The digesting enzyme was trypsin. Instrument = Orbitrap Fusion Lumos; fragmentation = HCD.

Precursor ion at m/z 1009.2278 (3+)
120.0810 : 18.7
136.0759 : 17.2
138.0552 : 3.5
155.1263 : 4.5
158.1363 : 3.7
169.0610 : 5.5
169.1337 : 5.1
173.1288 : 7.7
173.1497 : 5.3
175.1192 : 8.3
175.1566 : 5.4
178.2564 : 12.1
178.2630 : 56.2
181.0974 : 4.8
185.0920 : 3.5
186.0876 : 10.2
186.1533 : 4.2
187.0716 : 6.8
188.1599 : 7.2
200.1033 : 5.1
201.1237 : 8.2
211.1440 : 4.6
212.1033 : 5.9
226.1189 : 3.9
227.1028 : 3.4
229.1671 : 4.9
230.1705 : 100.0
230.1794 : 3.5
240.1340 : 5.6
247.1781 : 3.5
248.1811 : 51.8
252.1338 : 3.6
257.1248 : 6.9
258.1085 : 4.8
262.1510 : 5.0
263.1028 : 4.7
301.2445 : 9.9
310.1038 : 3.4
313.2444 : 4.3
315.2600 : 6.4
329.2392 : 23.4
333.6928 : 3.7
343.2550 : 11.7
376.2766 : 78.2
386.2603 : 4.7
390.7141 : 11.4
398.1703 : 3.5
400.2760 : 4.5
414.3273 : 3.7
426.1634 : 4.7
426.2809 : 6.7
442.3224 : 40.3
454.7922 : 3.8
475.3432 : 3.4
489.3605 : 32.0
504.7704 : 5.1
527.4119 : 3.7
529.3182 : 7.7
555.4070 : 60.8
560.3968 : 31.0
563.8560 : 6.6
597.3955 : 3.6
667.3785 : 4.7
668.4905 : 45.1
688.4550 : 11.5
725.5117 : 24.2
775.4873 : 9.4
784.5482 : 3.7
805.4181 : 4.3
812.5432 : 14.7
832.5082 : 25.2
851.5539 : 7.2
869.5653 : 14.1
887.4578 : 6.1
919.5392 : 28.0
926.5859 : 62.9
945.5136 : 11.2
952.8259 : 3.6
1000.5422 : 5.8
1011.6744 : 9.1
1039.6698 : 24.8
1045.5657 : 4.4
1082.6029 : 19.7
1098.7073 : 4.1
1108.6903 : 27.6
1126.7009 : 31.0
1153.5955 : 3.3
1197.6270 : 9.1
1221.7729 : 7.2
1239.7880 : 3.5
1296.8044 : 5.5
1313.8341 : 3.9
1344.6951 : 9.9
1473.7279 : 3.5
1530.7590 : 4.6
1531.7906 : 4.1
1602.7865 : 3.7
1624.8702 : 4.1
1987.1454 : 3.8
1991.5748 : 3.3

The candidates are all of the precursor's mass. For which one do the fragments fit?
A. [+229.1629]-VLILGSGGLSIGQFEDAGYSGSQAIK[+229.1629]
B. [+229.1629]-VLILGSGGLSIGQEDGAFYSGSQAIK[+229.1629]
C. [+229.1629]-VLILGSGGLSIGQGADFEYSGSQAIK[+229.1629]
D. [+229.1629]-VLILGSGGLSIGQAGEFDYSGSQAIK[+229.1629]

D ([+229.1629]-VLILGSGGLSIGQAGEFDYSGSQAIK[+229.1629]). Match counts for b and y ions: 20 for A, 20 for B, 21 for C and 24 for D.

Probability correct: 0.99
Assignments:
| m/z | ion |
|---|---|
| 120.0810 | imm. F |
| 136.0759 | imm. Y |
| 169.0610 | internal GE-H2O |
| 173.1288 | internal LS-CO |
| 186.0876 | internal GQ |
| 187.0716 | internal GE |
| 200.1033 | internal QA |
| 201.1237 | internal LS |
| 230.1705 | whole tag |
| 257.1248 | internal GQA |
| 258.1085 | internal AGE |
| 263.1028 | internal FD |
| 301.2445 | a1 |
| 329.2392 | b1 |
| 376.2766 | y1 |
| 414.3273 | a2 |
| 426.1634 | internal FDY |
| 442.3224 | b2 |
| 489.3605 | y2 |
| 527.4119 | a3 |
| 555.4070 | b3 |
| 560.3968 | y3 |
| 668.4905 | b4 |
| 688.4550 | y4 |
| 725.5117 | b5 |
| 775.4873 | y5 |
| 784.5482 | a6 |
| 812.5432 | b6 |
| 832.5082 | y6 |
| 851.5539 | b7-H2O |
| 869.5653 | b7 |
| 919.5392 | y7 |
| 926.5859 | b8 |
| 1011.6744 | a9 |
| 1039.6698 | b9 |
| 1082.6029 | y8 |
| 1098.7073 | a10 |
| 1108.6903 | b10-H2O |
| 1126.7009 | b10 |
| 1197.6270 | y9 |
| 1221.7729 | b11-H2O |
| 1239.7880 | b11 |
| 1296.8044 | b12 |
| 1344.6951 | y10 |
| 1473.7279 | y11 |
| 1530.7590 | y12 |